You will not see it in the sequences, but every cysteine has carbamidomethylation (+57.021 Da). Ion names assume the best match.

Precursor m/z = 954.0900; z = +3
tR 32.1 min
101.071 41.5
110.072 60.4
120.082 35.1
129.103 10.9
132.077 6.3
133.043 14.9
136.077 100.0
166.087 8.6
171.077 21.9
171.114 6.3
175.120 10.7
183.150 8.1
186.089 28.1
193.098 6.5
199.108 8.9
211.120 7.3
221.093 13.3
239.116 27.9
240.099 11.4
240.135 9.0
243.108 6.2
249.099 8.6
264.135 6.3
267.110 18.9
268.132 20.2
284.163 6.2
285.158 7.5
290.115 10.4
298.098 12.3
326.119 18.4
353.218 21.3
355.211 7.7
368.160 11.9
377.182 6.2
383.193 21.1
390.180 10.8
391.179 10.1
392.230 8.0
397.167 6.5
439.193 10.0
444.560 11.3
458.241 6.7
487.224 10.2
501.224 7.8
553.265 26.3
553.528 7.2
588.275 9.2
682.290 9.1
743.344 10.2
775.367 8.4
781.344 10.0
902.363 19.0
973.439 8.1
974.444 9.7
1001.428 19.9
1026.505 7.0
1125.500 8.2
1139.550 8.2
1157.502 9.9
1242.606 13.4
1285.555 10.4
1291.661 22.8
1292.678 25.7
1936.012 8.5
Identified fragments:
- Imm-Y, 136.077
- Imm-H, 110.072
- Imm-Q, 101.071
- Imm-F, 120.082
- b8, 1001.428
- b7, 902.363
- y2, 326.119
- Imm-C(cam), 133.043
- b2, 221.093
- THE internal, 368.160
- b11, 1285.555
- PTWHCV internal, 781.344
- THEA internal, 439.193
- b10, 1157.502
- a8 iso1, 974.444
- y1, 166.087
- a8, 973.439
- b8(2+), 501.224
- VGQ internal, 285.158
- HCV internal, 397.167
- a2, 193.098
Candidates:
* YGPTWHCVVGQQYGSYVTHEANCF 85%
Modified residues: only the fixed ones
Calculated mass: 2859.2170 Da
Error: +10.9 ppm
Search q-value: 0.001
Source protein: Dynein light chain 2, cytoplasmic (CSKR_110053, A0A8T1MYY8)
Precursor neutral mass: 2859.248 Da
Cleavage: one end was not made by the enzyme
Order taken from the database: Y1-G2, P3-C7, V9-G10, Q12-N22

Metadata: The study covers Rattus norvegicus and Clonorchis sinensis. Recorded for this sample: time: adult stage. The proteins underwent trypsin digestion. Spectra were acquired on LTQ Orbitrap Elite.